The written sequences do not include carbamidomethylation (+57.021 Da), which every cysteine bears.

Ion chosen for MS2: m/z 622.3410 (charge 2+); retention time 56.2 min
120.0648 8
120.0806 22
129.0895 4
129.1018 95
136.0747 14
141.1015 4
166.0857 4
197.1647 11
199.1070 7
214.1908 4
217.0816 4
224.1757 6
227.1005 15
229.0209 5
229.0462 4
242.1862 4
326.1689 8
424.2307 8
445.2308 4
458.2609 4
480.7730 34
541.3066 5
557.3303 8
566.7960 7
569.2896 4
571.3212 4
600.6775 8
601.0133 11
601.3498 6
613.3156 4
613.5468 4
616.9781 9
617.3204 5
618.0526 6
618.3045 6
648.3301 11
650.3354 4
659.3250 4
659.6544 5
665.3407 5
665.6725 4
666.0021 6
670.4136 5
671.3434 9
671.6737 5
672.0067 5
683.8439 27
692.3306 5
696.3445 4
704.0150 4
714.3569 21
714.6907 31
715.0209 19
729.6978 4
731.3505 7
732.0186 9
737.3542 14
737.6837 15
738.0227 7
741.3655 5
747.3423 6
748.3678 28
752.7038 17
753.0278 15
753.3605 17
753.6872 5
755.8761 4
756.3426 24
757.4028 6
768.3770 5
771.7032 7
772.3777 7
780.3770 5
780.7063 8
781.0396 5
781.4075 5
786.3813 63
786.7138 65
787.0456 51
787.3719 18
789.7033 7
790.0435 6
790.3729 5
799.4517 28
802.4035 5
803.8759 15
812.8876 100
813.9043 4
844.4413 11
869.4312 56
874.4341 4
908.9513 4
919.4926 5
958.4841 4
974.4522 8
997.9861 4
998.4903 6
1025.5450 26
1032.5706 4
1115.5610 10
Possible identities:
1. KTVEVLEPEVT - 0.90
Modified residues: none
Monoisotopic mass: 1242.6707 Da
Mass error: -2.6 ppm
Explained intensity: 7%
Measured neutral mass: 1242.667 Da
Order taken from the database: T2-E4, P8-E9
Marked peaks: [(120.0648, "y1"), (445.2308, "y4"), (458.2609, "b4"), (557.3303, "b5"), (670.4136, "b6"), (799.4517, "b7"), (1025.5450, "b9"), (1115.5610, "y10")]

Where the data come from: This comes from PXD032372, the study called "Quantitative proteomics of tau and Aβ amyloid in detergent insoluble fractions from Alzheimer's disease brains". Source species: Homo sapiens. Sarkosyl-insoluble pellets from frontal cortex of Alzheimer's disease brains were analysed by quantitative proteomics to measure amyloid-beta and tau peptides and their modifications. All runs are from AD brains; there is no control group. The sample: material: frontal cortex; clinical group: Alzheimer's disease. Digestion enzyme: Lys-N. MS/MS on Orbitrap Eclipse, fragmentation by HCD.